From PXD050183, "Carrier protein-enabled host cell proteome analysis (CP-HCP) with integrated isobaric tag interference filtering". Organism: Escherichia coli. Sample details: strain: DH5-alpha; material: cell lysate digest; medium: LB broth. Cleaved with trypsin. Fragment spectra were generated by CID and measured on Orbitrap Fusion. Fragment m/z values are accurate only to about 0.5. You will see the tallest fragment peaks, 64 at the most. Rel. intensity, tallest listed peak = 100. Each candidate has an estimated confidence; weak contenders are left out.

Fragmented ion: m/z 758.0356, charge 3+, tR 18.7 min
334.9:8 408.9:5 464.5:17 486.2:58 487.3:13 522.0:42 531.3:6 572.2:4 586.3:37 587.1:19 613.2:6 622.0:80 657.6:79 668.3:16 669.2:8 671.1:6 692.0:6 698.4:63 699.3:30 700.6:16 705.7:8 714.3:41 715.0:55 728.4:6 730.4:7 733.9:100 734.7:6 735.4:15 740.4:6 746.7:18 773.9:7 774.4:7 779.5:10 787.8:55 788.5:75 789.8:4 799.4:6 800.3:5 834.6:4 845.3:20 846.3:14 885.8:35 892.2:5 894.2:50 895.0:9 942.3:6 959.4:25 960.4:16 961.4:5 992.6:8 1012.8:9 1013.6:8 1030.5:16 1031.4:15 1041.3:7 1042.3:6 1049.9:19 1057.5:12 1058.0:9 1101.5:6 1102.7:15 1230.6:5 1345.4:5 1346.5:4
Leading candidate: [TMT6plex]-TVTHMQDEAANFPDPVDR [almost certain]
Mods: a TMT 6/10/11-plex tag on the N-terminus
Matched intensity: 57%
Bonds covered: 12 of 17
Protein match: RNA polymerase-binding transcription factor DksA (dksA, P0ABS3)
Protein's organism: Escherichia coli
Order not shown by the fragments: T1-T3, P13-D14, P15-D17
Fragment ions: 334.9 [b4++] | 464.5 [b6++] | 486.2 [y4] | 487.3 [y4 iso1] | 522.0 [b7++] | 531.3 [b3] | 586.3 [b8++] | 622.0 [b9++] | 657.6 [b10++] | 668.3 [b4] | 669.2 [b4 iso1] | 698.4 [y6] | 699.3 [y6 iso1] | 714.3 [b11++] | 728.4 [y13-H2O++] | 787.8 [b12++] | 799.4 [b5] | 845.3 [y7] | 894.2 [b14++] | 959.4 [y8] | 960.4 [y8 iso1] | 1030.5 [y9] | 1049.9 [b17++] | 1101.5 [y10] | 1230.6 [y11] | 1345.4 [y12] | 1346.5 [y12 iso1]